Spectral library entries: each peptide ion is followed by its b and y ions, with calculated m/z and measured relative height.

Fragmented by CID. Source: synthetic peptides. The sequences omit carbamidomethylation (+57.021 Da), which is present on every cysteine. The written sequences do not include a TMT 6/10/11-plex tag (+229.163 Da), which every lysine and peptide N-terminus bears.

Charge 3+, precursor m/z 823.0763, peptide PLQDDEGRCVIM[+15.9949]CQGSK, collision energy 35
520.3292: 16.7% y3
683.3926: 66.7% b4
756.8875: 33.3% b11++
770.8834: 33.3% y11++
798.4195: 100.0% b5
808.4185: 16.7% y5
835.4047: 50.0% y12++
892.9182: 33.3% y13++
927.4621: 33.3% b6

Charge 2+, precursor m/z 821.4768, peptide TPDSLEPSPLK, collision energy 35
331.2179: 17.0% b1
376.2757: 16.0% y1
385.7523: 1.0% y5++
489.3598: 1.0% y2
543.2976: 50.0% b3
586.4125: 23.0% y3
630.3297: 9.0% b4
656.3715: 5.0% y10++
673.4446: 5.0% y4
743.4137: 15.0% b5
770.4974: 100.0% y5
872.4563: 52.0% b6
899.5400: 7.0% y6
969.5090: 2.0% b7
1012.6240: 6.0% y7
1056.5410: 8.0% b8
1099.6560: 53.0% y8
1153.5939: 1.0% b9
1214.6830: 1.0% y9
1266.6779: 8.0% b10
1311.7357: 37.0% y10

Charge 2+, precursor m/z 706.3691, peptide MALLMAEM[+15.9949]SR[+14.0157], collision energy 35
276.1666: 3.0% y2
312.1445: 1.0% y5++
361.2107: 46.0% b1
423.2020: 23.0% y3
432.2478: 47.0% b2
490.7488: 3.0% y8++
526.2674: 3.0% y9++
545.3318: 81.0% b3
552.2446: 16.0% y4
623.2817: 37.0% y5
658.4160: 100.0% b4
754.3222: 49.0% y6
789.4564: 62.0% b5
860.4935: 45.0% b6
867.4063: 43.0% y7
980.4904: 31.0% y8
989.5361: 83.0% b7
1051.5275: 49.0% y9
1136.5715: 14.0% b8
1223.6035: 23.0% b9

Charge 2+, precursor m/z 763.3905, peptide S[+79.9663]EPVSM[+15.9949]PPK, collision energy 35
359.2120: 1.0% y4++
376.2757: 25.0% y1
397.1686: 13.0% b1
473.3285: 7.0% y2
500.7886: 1.0% y7++
526.2112: 20.0% b2
570.3813: 100.0% y3
717.4167: 12.0% y4
722.3323: 34.0% b4
804.4487: 13.0% y5
809.3644: 3.0% b5
903.5171: 1.0% y6
956.3998: 25.0% b6
1000.5699: 50.0% y7
1129.6124: 14.0% y8

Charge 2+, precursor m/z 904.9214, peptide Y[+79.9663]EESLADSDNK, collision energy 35
376.2757: 14.0% y1
473.1999: 22.0% b1
490.3187: 72.0% y2
602.2424: 12.0% b2
604.3038: 1.0% y9++
605.3456: 4.0% y3
692.3776: 92.0% y4
731.2850: 22.0% b3
807.4046: 28.0% y5
818.3171: 11.0% b4
878.4417: 26.0% y6
931.4011: 17.0% b5
991.5258: 9.0% y7
1002.4382: 16.0% b6
1078.5577: 20.0% y8
1117.4652: 100.0% b7
1204.4972: 3.0% b8
1207.6003: 9.0% y9
1319.5242: 58.0% b9
1336.6429: 9.0% y10
1433.5671: 6.0% b10